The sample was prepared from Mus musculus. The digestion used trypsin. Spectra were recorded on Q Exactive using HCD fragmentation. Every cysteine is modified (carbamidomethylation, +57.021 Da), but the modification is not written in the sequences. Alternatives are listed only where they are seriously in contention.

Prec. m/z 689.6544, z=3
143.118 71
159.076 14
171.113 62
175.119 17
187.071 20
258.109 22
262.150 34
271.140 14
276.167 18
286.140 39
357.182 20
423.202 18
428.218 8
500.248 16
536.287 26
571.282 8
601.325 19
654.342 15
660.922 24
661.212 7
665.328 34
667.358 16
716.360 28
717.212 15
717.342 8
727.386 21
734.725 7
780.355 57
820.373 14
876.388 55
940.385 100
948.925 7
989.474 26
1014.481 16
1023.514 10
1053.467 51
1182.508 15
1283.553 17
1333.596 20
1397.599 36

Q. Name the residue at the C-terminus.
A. Arginine (R)

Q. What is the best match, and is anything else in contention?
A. VADAAK[GG]NTEICDELM[Oxidation]TR (99%)

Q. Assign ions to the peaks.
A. 143.118 [a2], 159.076 [internal-AD-CO], 171.113 [b2], 175.119 [y1], 187.071 [internal-AD], 258.109 [internal-ADA], 276.167 [y2], 286.140 [b3], 423.202 [y3], 428.218 [b5], 500.248 [internal-DAAK[GG]], 536.287 [y4], 665.328 [y5], 716.360 [y6-CH4SO], 780.355 [y6], 820.373 [y12^2], 876.388 [y7-CH4SO], 940.385 [y7], 948.925 [y15^2], 989.474 [y8-CH4SO], 1014.481 [b9], 1053.467 [y8], 1182.508 [y9], 1283.553 [y10], 1333.596 [y11-CH4SO], 1397.599 [y11]